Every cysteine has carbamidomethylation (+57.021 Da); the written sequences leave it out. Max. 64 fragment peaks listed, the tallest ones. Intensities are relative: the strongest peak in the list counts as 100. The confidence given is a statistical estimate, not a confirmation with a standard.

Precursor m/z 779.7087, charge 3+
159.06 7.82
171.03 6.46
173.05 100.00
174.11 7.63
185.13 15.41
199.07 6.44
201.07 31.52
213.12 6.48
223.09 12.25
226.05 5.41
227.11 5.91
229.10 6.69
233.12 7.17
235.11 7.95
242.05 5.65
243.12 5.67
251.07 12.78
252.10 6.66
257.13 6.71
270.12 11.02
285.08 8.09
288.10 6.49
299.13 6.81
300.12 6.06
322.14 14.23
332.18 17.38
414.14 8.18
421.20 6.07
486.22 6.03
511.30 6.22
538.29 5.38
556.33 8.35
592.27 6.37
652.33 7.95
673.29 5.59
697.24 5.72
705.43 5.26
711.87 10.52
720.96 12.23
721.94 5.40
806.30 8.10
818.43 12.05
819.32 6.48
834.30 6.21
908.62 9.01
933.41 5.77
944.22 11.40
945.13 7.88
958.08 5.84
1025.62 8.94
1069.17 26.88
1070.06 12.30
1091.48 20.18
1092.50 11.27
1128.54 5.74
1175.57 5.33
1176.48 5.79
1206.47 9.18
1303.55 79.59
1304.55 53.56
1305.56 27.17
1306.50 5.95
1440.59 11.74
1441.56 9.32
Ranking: {"TVSYAVEFHPDTGDIIMEFR(+10)": 0.99}
PTMs: a heavy SILAC label on R20
Formula: C99[13C]6H155N21[15N]4O33S
Calculated monoisotopic mass: 2336.1023 Da
Mass error: +0.9 ppm
Explained intensity: 62%
Protein: Protein arginine N-methyltransferase 7 (PRMT7, Q9NVM4)
Species: Homo sapiens
Neutral mass: 2336.104 Da
Assigned peaks: 185.13 is y1 | 332.18 is y2 | 592.27 is y4 | 705.43 is y5 | 818.43 is y6 | 933.41 is y7 | 1091.48 is y9 | 1206.47 is y10 | 1303.55 is y11 | 652.33 is y11++ | 1440.59 is y12 | 720.96 is y12++ | 908.62 is y15++ | 944.22 is y16++ | 1025.62 is y17++ | 1069.17 is y18++ | 201.07 is b2 | 288.10 is b3 | 711.87 is y12-H2O++ | 270.12 is b3-H2O | 173.05 is a2 | 819.32 is y6 isotope | 1092.50 is y9 isotope | 1304.55 is y11 isotope | 1441.56 is y12 isotope

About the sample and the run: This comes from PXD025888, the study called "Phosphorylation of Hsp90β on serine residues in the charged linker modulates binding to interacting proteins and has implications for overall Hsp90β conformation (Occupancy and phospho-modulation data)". The sample was prepared from Homo sapiens. MS instrument: Orbitrap Fusion. Low-resolution MS/MS; allow 0.5 m/z on fragment masses.